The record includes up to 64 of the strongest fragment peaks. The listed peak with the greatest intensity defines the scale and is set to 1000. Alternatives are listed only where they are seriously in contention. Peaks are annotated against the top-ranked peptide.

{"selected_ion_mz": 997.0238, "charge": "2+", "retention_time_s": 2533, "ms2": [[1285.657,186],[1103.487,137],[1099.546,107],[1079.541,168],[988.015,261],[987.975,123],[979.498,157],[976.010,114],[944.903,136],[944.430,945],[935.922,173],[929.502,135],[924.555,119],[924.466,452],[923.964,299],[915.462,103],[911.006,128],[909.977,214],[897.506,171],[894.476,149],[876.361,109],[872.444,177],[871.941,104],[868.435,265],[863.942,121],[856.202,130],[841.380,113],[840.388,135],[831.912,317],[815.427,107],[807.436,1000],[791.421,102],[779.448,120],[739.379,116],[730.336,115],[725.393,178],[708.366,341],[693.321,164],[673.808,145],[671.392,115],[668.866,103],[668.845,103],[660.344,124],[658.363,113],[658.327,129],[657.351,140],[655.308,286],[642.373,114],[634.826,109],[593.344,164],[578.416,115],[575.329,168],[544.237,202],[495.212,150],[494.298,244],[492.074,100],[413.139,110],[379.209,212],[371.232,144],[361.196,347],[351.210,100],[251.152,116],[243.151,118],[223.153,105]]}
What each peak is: y4 (494.298), y5 +Y (657.351), y11 (1285.657), y15^2 (871.941), b2 +HL (251.152), b3 +Q (379.209), b5 +LT (593.344), b6 +D (708.366), b7 +V (807.436), b8 +S (894.476), b10 +GQ (1079.541), b12^2 +KE (668.845), b14^2 +YY (831.912), b16^2 +AI (923.964), y11-NH3^2 (634.826), b3-H2O (361.196), b5-H2O (575.329), b12-NH3^2 (660.344), b16-NH3^2 (915.462), a2 (223.153), a3 (351.210), precursor-H2O^2 (988.015), y15^2 M+1 (872.444), b16^2 M+1 (924.466)
Likeliest peptide: HLQLTDVSGQKEYYAIK - 0.99
Theoretical neutral mass: 1992.0316 Da
Mass error: +0.7 ppm
Explained intensity: 46%
Backbone bonds with an ion: 11 of 16
Measured neutral mass: 1992.033 Da

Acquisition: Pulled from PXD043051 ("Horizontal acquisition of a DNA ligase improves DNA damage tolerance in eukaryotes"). The specimen is from Adineta vaga. Experimental condition: material: whole animal soluble protein extract. Enzyme used for proteolysis: trypsin. The instrument was timsTOF Pro.